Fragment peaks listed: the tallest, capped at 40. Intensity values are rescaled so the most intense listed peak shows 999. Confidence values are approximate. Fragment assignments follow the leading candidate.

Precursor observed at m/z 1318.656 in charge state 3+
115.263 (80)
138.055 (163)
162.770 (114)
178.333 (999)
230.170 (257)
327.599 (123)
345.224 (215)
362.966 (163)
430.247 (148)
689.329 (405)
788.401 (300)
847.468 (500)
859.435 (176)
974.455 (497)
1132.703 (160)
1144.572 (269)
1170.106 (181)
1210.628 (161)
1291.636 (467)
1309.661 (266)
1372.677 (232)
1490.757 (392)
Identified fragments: 345.224 -> y3 +AVR, 847.468 -> y7, 1170.106 -> y19++, 1291.636 -> y22++ +GAD, 1490.757 -> y26++, 430.247 -> b2 +(+229.16)-AE, 689.329 -> b5 +GSD, 788.401 -> b6 +V, 859.435 -> b7 +A, 974.455 -> b8 +N(+0.98), 1144.572 -> b10 +AV, 1372.677 -> b12 +LD, 230.170 -> intact tag
Peptide: (+229.16)-AEGSDVAN(+0.98)AVLDGADC(+57.02)IMLSGETAK(+229.16)GDYPLEAVR, probability 0.90
Mods: a TMT 6/10/11-plex tag on the N-terminus, deamidation on N8, carbamidomethylation on C16 and a TMT 6/10/11-plex tag on K25; Elemental formula: C162[13C]8H275N41[15N]2O60S2; Monoisotopic mass: 3952.9440 Da; Share of listed intensity explained: 64%; Cleavages seen: 10 of 33; Source protein: Pyruvate kinase PKM (PKM, P14618); Position in protein: 343-376; Observed mass: 3952.946 Da; Order not fixed by the main ion series: A1-E2, G3-D5, A9-V10, L11-D12, G13-D15, C16-D27, Y28-E31, A32-R34

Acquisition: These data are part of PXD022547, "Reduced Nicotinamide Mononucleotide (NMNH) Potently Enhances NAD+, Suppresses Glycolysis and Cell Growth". The biological source of the sample is Homo sapiens. The sample: material: cultured cells. Cleavage enzyme: trypsin. Which instrument and fragmentation? Orbitrap Fusion Lumos and HCD.